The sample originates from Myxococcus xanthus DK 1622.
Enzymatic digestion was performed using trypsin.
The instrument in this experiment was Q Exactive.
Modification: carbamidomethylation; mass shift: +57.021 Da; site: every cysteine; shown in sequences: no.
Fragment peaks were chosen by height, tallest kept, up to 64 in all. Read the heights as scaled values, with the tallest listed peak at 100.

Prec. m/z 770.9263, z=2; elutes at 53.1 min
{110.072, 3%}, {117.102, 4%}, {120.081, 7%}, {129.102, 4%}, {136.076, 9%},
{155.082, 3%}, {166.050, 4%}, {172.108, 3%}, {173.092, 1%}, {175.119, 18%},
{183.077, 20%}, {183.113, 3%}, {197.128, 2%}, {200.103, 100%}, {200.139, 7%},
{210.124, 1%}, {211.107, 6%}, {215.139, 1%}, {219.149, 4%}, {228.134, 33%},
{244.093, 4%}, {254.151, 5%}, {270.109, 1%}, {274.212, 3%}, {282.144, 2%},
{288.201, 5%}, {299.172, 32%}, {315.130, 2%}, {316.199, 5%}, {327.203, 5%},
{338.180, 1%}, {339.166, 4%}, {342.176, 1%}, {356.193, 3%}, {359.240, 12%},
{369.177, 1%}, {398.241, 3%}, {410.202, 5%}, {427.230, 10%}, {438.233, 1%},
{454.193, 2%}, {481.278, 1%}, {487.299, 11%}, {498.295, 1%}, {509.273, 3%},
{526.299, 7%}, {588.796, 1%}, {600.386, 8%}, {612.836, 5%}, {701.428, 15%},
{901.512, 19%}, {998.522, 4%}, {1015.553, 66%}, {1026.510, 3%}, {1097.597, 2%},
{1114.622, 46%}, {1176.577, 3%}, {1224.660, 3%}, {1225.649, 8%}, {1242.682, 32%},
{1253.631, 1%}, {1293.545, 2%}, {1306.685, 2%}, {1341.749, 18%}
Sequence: AQVQVNEATLQAIR [0.99]
Mods: none
Monoisotopic mass: 1539.8369 Da
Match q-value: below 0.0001
Protein: peptidylprolyl isomerase (MXAN_0469, Q1DF34)
Organism: Myxococcus xanthus
Precursor neutral mass: 1539.838 Da
Ions assigned: 155.082: internal-AT-H2O; 172.108: a2; 173.092: internal-AT; 175.119: y1; 183.077: b2-NH3; 197.128: internal-TL-H2O; 200.103: b2; 200.139: internal-QV-CO; 215.139: internal-TL; 228.134: internal-QV; 244.093: internal-NE; 282.144: b3-NH3; 288.201: y2; 299.172: b3; 315.130: internal-NEA; 327.203: internal-VQV; 342.176: internal-QVN; 356.193: internal-QVQ; 359.240: y3; 410.202: b4-NH3; 427.230: b4; 487.299: y4; 509.273: b5-NH3; 526.299: b5; 600.386: y5; 612.836: y11-H2O++; 701.428: y6; 901.512: y8; 998.522: y9-NH3; 1015.553: y9; 1097.597: y10-NH3; 1114.622: y10; 1224.660: y11-H2O; 1225.649: y11-NH3; 1242.682: y11; 1341.749: y12